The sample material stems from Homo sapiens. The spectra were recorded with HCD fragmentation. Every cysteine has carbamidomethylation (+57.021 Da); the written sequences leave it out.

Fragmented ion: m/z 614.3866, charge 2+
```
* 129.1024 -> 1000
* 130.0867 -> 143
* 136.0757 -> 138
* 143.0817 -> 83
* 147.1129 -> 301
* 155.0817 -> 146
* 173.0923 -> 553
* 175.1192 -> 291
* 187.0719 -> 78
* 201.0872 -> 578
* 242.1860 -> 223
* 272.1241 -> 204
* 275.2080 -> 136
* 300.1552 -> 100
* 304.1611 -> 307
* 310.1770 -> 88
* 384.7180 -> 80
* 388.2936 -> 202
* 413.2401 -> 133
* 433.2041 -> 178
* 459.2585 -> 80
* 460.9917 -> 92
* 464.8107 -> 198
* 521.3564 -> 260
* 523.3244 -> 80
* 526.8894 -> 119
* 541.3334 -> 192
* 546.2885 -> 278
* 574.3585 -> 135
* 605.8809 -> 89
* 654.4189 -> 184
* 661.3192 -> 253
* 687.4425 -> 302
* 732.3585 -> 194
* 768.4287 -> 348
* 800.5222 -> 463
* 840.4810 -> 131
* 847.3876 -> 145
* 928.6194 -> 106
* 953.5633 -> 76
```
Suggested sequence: (ac)-EKKIIADIKK (0.99)
Mods: acetylation on the N-terminus
Calculated mass: 1226.7598 Da
Error: -1.0 ppm
Backbone bonds with an ion: 7 of 9
Protein's organism: Homo sapiens
Explained peaks:
| m/z | ion |
|---|---|
| 147.1129 | y_1 |
| 275.2080 | y_2 |
| 388.2936 | y_3 |
| 574.3585 | y_5 |
| 687.4425 | y_6 |
| 800.5222 | y_7 |
| 928.6194 | y_8 |
| 464.8107 | y_8++ |
| 300.1552 | b_2 |
| 541.3334 | b_4 |
| 654.4189 | b_5 |
| 840.4810 | b_7 |
| 953.5633 | b_8 |
| 129.1024 | y_1-H2O |
| 130.0867 | y_1-NH3 |
| 523.3244 | b_4-H2O |
| 605.8809 | parent-NH3++ |
| 413.2401 | IIAD internal |